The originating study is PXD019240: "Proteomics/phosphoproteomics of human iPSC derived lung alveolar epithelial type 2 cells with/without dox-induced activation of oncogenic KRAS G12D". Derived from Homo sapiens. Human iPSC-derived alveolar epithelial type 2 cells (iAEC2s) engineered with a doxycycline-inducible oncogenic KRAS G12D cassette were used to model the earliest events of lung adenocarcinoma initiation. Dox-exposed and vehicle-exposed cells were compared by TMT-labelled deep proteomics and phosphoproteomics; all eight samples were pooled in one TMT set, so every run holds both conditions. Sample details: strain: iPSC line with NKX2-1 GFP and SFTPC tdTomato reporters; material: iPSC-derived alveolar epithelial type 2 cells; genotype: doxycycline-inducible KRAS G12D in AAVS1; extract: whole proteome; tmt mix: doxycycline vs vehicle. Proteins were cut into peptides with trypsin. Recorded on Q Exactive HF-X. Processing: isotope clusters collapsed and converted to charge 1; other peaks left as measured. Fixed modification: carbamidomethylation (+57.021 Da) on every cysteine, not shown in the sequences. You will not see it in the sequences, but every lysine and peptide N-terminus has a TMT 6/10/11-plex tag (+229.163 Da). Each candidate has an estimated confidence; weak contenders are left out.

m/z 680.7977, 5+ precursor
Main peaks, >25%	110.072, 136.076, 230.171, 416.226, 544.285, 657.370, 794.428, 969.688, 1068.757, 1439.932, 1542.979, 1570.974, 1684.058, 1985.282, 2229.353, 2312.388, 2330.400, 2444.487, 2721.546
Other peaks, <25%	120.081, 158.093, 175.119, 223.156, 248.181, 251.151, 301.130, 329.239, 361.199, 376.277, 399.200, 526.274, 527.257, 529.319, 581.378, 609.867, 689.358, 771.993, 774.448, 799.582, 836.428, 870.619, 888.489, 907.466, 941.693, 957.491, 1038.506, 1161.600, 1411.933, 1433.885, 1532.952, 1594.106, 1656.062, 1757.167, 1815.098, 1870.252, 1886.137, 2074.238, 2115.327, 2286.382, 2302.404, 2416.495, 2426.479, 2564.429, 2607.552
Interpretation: VIKAVVPAKYLDEDTIYHLQPSGR (99%)
Modifications: only the fixed ones
Molecular formula: C148[13C]12H258N35[15N]3O42
Precursor error: -0.4 ppm
Backbone bonds with an ion: 17 of 23
Source protein: S-adenosylmethionine synthase isoform type-2 (MAT2A, P31153)
Residues: 226-249
Neutral mass: 3398.952 Da
Peak identities: y(1) = 175.119, y(4) = 416.226, y(5) = 544.285, y(6) = 657.370, y(7) = 794.428, y(8) = 957.491, b(1) = 329.239, b(3) = 799.582, b(4) = 870.619, b(5) = 969.688, b(6) = 1068.757, b(9) = 1594.106, b(10) = 1757.167, b(11) = 1870.252, b(12) = 1985.282, b(14) = 2229.353, b(15) = 2330.400, y(1)-17 = 158.093, y(4)-17 = 399.200, y(5)-18 = 526.274, y(5)-17 = 527.257, b(15)-18 = 2312.388, a(5) = 941.693, a(15) = 2302.404, int. HL-28 = 223.156, int. HL = 251.151, int. YH = 301.130, Imm-H = 110.072, Imm-Y = 136.076, intact tag = 230.171